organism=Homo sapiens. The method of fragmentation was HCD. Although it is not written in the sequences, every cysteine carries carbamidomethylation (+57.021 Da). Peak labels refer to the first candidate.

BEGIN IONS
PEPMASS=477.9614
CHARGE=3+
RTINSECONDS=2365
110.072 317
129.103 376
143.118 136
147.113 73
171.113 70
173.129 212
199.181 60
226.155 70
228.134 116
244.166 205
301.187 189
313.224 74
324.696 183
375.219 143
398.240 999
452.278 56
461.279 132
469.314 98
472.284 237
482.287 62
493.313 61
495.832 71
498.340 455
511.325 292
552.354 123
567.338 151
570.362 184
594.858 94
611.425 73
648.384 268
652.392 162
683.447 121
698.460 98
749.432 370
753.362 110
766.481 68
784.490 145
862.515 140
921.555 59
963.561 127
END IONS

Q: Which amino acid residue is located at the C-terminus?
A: K, that is, lysine.

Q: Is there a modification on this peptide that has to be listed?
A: None to report.

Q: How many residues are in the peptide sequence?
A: 14 residues long.

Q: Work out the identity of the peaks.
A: 147.113 is y(1) +K; 244.166 is y(2) +P; 301.187 is y(3) +G; 398.240 is y(4) +P; 511.325 is y(5) +L; 648.384 is y(6) +H; 324.696 is y(6)²⁺; 749.432 is y(7) +T; 375.219 is y(7)²⁺; 862.515 is y(8) +L; 963.561 is y(9) +T; 482.287 is y(9)²⁺; 567.338 is y(11)²⁺ +GL; 652.392 is y(13)²⁺ +GL; 469.314 is b(5); 570.362 is b(6) +T; 683.447 is b(7) +L; 784.490 is b(8) +T; 921.555 is b(9) +H; 461.279 is b(9)²⁺; 594.858 is b(12)²⁺ +LPG; 129.103 is y(1)-H2O; 226.155 is b(5)-H2O²⁺; 552.354 is b(6)-H2O; 766.481 is b(8)-H2O; 472.284 is precursor-NH3³⁺; 143.118 is GL-CO internal; 171.113 is GL internal; 228.134 is GLG internal; 110.072 is imm H

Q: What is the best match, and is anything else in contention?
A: KGLGLTLTHLPGPK, confident